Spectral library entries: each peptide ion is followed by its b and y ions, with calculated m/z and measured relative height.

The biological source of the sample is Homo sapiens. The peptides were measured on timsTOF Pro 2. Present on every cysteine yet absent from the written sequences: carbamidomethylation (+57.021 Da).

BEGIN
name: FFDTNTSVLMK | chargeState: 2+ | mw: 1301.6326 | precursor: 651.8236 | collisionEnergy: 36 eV
#mass	rel_int	Ion
1156.534	52.7	b10
1155.571	60.4	y10
1008.503	100.0	y9
893.476	60.4	y8
792.428	24.2	y7
678.385	58.3	y6
577.338	68.1	y5
511.219	50.5	b4
490.306	52.7	y4
410.171	12.1	b3
391.237	57.1	y3
295.144	74.7	b2
278.153	86.8	y2
END

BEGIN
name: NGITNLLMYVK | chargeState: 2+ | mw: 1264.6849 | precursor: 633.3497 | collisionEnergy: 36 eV
#mass	rel_int	Ion
1094.628	100.0	y9
981.544	14.3	y8
880.496	75.7	y7
766.453	90.0	y6
653.369	60.0	y5
540.285	71.4	y4
409.245	94.3	y3
285.156	58.6	b3
END

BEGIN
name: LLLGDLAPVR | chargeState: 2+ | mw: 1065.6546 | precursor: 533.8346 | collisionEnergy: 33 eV
#mass	rel_int	Ion
953.578	72.3	y9
840.494	95.4	y8
727.410	100.0	y7
670.388	74.6	y6
555.361	34.6	y5
512.308	50.8	b5
442.277	96.1	y4
371.240	62.3	y3
340.259	51.6	b3
END

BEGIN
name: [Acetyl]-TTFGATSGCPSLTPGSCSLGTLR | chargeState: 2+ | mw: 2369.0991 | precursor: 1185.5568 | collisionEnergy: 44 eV
#mass	rel_int	Ion
1348.689	31.2	y13
1323.589	40.9	b13
1261.657	65.6	y12
1222.541	36.5	b12
1148.573	47.3	y11
1109.457	28.0	b11
1022.425	22.6	b10
288.203	100.0	y2
END

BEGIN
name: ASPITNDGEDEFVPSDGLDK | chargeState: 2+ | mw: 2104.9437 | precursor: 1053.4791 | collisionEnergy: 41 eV
#mass	rel_int	Ion
1636.697	21.7	y15
1522.654	23.1	y14
1407.627	18.9	y13
1375.601	36.4	b13
1276.533	53.1	b12
1129.464	25.9	b11
1000.422	19.6	b10
977.494	39.2	y9
885.395	34.3	b9
830.425	45.5	y8
731.357	100.0	y7
699.331	17.5	b7
634.304	52.4	y6
584.304	28.7	b6
547.272	60.8	y5
470.261	23.8	b5
END

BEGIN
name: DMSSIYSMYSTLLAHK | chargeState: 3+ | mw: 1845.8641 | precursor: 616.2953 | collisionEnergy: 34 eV
#mass	rel_int	Ion
1313.656	35.9	y11
1150.593	43.8	y10
1063.560	29.7	y9
932.520	33.6	y8
800.906	46.1	y14++
769.457	44.5	y7
697.286	50.8	b6
682.425	67.2	y6
581.377	75.8	y5
534.223	100.0	b5
468.293	46.1	y4
421.139	45.3	b4
355.209	56.2	y3
284.172	64.1	y2
END

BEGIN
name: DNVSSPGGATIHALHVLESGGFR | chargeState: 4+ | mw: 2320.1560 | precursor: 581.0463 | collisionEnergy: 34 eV
#mass	rel_int	Ion
1322.696	55.2	y12
1185.637	62.8	y11
1114.600	40.0	y10
1001.516	45.7	y9
909.984	54.3	y18++
886.390	54.3	b10
864.457	37.1	y8
861.458	52.4	y17++
765.389	61.9	y7
718.394	40.9	y13++
661.852	63.8	y12++
652.305	55.2	y6
523.262	83.8	y5
379.209	21.9	y3
230.077	100.0	b2
END

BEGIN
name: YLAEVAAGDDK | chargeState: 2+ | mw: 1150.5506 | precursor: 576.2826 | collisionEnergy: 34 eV
#mass	rel_int	Ion
1005.452	5.3	b10
988.495	25.9	y10
875.411	100.0	y9
804.373	38.2	y8
675.331	43.2	y7
647.340	5.6	b6
576.303	7.1	b5
576.262	61.4	y6
505.225	43.2	y5
477.234	5.2	b4
434.188	26.8	y4
377.167	28.0	y3
348.192	15.6	b3
277.155	31.5	b2
262.140	21.2	y2
END

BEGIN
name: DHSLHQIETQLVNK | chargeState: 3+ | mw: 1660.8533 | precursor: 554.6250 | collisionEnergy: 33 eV
#mass	rel_int	Ion
1302.644	18.1	b11
1189.560	12.6	b10
1072.600	9.3	y9
960.453	39.1	b8
944.541	30.2	y8
831.457	34.9	y7
831.411	12.6	b7
718.327	24.2	b6
702.414	33.5	y6
701.360	21.9	b12++
601.367	11.6	y5
595.283	38.1	b10++
590.268	44.2	b5
531.254	75.3	b9++
480.730	38.1	b8++
473.308	75.8	y4
453.209	20.9	b4
416.209	37.2	b7++
359.667	100.0	b6++
340.125	36.3	b3
261.156	33.0	y2
253.093	65.6	b2
END

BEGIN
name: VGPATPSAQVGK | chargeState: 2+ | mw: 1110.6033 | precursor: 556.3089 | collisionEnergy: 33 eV
#mass	rel_int	Ion
858.468	41.7	y9
787.431	41.2	y8
686.383	100.0	y7
610.320	14.8	b7
589.330	30.2	y6
523.287	33.5	b6
431.261	38.5	y4
END

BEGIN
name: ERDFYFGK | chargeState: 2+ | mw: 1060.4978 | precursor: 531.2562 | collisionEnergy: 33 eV
#mass	rel_int	Ion
932.462	16.7	y7
915.400	17.7	b7
858.378	28.0	b6
776.361	13.3	y6
711.310	100.0	b5
661.334	24.3	y5
548.246	16.0	b4
514.266	30.7	y4
401.178	36.3	b3
351.203	37.0	y3
286.151	16.0	b2
END